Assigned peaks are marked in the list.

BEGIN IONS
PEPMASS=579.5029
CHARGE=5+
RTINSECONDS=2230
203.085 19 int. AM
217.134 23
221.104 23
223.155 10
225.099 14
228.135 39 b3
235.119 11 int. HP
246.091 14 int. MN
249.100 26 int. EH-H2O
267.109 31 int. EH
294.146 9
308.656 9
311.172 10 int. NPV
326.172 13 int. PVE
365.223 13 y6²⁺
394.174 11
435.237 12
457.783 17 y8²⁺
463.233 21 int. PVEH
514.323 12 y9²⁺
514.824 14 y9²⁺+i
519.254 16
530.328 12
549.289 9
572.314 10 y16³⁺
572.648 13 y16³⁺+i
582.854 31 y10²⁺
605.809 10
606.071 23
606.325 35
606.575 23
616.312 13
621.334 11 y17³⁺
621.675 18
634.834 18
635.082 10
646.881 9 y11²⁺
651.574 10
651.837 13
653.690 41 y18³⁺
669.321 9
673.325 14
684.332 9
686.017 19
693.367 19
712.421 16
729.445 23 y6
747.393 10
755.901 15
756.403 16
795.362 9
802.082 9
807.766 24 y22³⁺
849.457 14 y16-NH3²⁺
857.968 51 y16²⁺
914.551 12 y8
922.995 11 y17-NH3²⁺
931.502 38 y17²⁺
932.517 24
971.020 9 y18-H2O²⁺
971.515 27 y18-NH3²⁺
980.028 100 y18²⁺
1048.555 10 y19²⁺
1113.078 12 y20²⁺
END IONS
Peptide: GVAMNPVEHPFGGGNHQHIGKPSTIRR, 0.90
PTMs: none
Calculated monoisotopic mass: 2892.4678 Da
Explained intensity: 58%
Backbone bonds with an ion: 12 of 26
Taxon: Homo sapiens

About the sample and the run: The sample was sourced from Homo sapiens. Conditions of this sample: material: cultured colon cancer cells; method: Q Exactive LC-MS/MS. Proteolysis: trypsin. Ion dissociation was performed by HCD.